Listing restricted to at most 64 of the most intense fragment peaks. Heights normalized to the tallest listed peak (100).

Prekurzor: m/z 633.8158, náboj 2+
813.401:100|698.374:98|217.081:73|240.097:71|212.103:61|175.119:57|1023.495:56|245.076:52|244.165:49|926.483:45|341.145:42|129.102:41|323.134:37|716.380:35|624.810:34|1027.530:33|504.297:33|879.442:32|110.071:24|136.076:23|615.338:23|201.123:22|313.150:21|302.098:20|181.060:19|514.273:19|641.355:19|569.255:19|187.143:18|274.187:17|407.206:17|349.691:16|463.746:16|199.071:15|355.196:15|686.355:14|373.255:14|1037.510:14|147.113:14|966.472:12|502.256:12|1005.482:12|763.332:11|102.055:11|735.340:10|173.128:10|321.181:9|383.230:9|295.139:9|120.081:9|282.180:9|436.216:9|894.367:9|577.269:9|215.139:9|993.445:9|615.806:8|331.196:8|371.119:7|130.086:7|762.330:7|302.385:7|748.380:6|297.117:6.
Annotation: 175.12 [y1 +R], 274.19 [y2 +V], 373.26 [y3 +V], 504.30 [y4 +M], 641.36 [y5 +H], 321.18 [y5++], 698.37 [y6 +G], 349.69 [y6++], 813.40 [y7 +D], 407.21 [y7++], 926.48 [y8 +L], 463.75 [y8++], 1027.53 [y9 +T], 514.27 [y9++], 240.10 [b2 +QE(-h2o)], 341.15 [b3 +T], 569.26 [b5 +LD], 763.33 [b7 +GH], 894.37 [b8 +M], 993.45 [b9 +V], 323.13 [b3-H2O], 436.22 [b4-H2O], 212.10 [a2], 313.15 [a3], 735.34 [a7], 624.81 [precursor-H2O++], 187.14 [internal-TL-CO], 215.14 [internal-TL], 110.07 [imm H]
Assignment: QE(-h2o)TLDGHMVVR (good)
Modifications: dehydration on E2
Elemental formula: C53H87N17O17S
Mass error: -1.3 ppm
Matched intensity: 56%
Backbone bonds with an ion: 9 of 10
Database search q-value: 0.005
Residues whose order the peaks leave open: Q1-E2

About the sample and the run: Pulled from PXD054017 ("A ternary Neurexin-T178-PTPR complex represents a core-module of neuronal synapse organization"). Organisms in this study: Mus musculus and Rattus norvegicus. Conditions of this sample: material: brain membrane fraction; treatment: none (input membranes); method: Q Exactive HF-X, HCD top25. The digestion used trypsin. Precursors were fragmented using HCD.